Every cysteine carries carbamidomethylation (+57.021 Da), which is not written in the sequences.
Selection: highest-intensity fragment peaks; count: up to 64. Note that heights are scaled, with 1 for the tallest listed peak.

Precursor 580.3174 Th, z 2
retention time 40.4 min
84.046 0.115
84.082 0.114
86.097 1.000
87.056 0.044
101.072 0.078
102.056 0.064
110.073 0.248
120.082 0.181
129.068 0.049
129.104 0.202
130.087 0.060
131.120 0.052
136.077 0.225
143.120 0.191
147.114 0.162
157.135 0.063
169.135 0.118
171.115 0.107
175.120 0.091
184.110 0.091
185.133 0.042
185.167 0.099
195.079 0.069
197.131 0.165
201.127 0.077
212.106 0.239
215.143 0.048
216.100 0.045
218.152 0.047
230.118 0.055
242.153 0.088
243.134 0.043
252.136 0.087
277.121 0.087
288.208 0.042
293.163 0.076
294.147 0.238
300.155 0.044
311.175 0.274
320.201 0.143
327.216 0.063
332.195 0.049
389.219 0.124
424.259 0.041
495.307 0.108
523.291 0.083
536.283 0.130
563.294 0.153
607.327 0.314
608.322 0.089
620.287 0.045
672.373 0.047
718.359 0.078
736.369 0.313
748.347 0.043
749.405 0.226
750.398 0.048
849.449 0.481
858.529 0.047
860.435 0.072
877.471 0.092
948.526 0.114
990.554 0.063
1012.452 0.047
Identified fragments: 84.046 (Imm-E-H2O), 84.082 (Imm-K-NH3), 86.097 (Imm-L/I), 87.056 (a1), 102.056 (Imm-E), 120.082 (Imm-F), 129.104 (y1-H2O), 130.087 (y1-NH3), 147.114 (y1), 169.135 (PV-CO internal), 184.110 (a2), 195.079 (b2-NH3), 197.131 (PV internal), 201.127 (y2-NH3), 212.106 (b2), 215.143 (LE-CO internal), 218.152 (y2), 243.134 (LE internal), 293.163 (b3-H2O), 294.147 (b3-NH3), 311.175 (b3), 332.195 (y3), 389.219 (y4), 424.259 (b4), 523.291 (y10²⁺), 536.283 (y5), 607.327 (y6), 718.359 (y7-H2O), 736.369 (y7), 849.449 (y8), 948.526 (y9)
Possible sequences:
1. NPVLEAFGNAK - 99%
Modifications: none
Formula: C52H82N14O16
Calculated monoisotopic mass: 1158.6033 Da
Precursor mass error: +14.6 ppm
Explained intensity: 63%
Backbone bonds with an ion: 10 of 10
Observed mass: 1158.620 Da
Peptide ends: one end was not made by the enzyme

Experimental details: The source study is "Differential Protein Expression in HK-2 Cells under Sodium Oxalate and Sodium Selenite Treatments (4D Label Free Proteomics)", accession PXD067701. Sampled organism(s): Homo sapiens. Sample details: strain: HK-2; material: cells. Enzyme: trypsin. The instrument in this experiment was Q Exactive; ions were fragmented by HCD.